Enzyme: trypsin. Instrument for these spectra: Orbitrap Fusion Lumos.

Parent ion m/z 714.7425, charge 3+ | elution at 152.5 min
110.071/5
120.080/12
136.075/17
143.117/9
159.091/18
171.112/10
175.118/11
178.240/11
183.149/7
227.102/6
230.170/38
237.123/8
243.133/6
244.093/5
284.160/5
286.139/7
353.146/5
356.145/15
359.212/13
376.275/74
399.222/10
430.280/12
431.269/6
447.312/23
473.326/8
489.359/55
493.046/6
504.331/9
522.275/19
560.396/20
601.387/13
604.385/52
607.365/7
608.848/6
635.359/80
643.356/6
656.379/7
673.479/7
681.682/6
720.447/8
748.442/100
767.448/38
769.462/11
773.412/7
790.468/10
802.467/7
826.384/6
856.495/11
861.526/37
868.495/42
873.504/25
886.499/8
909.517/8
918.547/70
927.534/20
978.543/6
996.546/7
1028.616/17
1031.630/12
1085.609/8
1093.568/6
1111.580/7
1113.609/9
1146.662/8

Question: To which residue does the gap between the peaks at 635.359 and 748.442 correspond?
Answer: Observed 113.083, residue mass 113.084, matched to leucine or isoleucine (L/I).

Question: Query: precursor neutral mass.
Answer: From (m/z − 1.00728) × 3 we get 2141.206 Da.

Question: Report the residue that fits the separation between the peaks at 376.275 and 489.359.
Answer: Delta = 113.084; match: leucine or isoleucine (L/I) (residue mass 113.084).

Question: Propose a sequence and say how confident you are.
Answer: {"(+229.16)-EYLILGLDGATYDLK(+229.16)": 0.99}

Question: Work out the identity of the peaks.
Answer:
y1+ 376.275
y2+ 489.359
y3+ 604.385
y4+ 767.448
y5+ 868.495
y7+ 996.546
y8+ 1111.580
b1+ 359.212
b2+ 522.275
b3+ 635.359
b4+ 748.442
b5+ 861.526
b6+ 918.547
b7+ 1031.630
b8+ 1146.662
y7-H2O+ 978.543
y8-H2O+ 1093.568
y13-NH3++ 802.467
a3+ 607.365
a4+ 720.447
internal LG-CO 143.117
internal LG 171.112
internal DGA 244.093
internal GLD 286.139
internal LGLD 399.222
immonium Y 136.075
intact tag 230.170

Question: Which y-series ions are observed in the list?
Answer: y1, y2, y3, y4, y5, y7 and y8.